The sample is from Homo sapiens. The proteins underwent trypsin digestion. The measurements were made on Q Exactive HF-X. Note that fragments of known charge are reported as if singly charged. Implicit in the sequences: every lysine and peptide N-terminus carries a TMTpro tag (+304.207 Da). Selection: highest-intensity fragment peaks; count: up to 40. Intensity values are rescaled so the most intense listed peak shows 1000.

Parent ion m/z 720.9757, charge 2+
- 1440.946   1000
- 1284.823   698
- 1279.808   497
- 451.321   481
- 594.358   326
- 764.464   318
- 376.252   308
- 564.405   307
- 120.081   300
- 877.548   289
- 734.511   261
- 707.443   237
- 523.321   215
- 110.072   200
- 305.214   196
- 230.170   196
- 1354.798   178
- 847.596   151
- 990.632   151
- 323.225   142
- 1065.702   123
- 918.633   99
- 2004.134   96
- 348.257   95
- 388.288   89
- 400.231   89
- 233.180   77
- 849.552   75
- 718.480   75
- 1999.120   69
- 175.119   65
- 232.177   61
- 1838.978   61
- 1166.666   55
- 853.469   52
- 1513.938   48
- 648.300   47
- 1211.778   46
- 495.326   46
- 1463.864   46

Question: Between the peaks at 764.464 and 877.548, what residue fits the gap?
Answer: The gap is 113.084, which matches leucine or isoleucine (L/I), residue mass 113.084.

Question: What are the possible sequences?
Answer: AFALGILK (secure, 99%)

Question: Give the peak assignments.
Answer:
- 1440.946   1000 p+
- 1284.823   698 ?
- 1279.808   497 ?
- 451.321   481 y1+
- 594.358   326 b3+
- 764.464   318 b5+
- 376.252   308 b1+
- 564.405   307 y2+
- 120.081   300 Imm-F
- 877.548   289 b6+
- 734.511   261 y4+
- 707.443   237 b4+
- 523.321   215 b2+
- 110.072   200 ?
- 305.214   196 cleaved tag
- 230.170   196 ?
- 1354.798   178 ?
- 847.596   151 y5+
- 990.632   151 b7+
- 323.225   142 ?
- 1065.702   123 y7+
- 918.633   99 y6+
- 2004.134   96 ?
- 348.257   95 a1+
- 388.288   89 ?
- 400.231   89 ?
- 233.180   77 ?
- 849.552   75 a6+
- 718.480   75 ?
- 1999.120   69 ?
- 175.119   65 ?
- 232.177   61 ?
- 1838.978   61 ?
- 1166.666   55 ?
- 853.469   52 ?
- 1513.938   48 ?
- 648.300   47 ?
- 1211.778   46 ?
- 495.326   46 a2+
- 1463.864   46 ?

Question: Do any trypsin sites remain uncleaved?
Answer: The peptide contains none.

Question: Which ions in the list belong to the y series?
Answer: y1, y2, y4, y5, y6 and y7.

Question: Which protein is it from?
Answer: N-alpha-acetyltransferase 35, NatC auxiliary subunit (NAA35, Q5VZE5), residues 148 to 155.

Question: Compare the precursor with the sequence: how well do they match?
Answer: Using the theoretical m/z of 720.9753, one obtains an error of +0.5 ppm.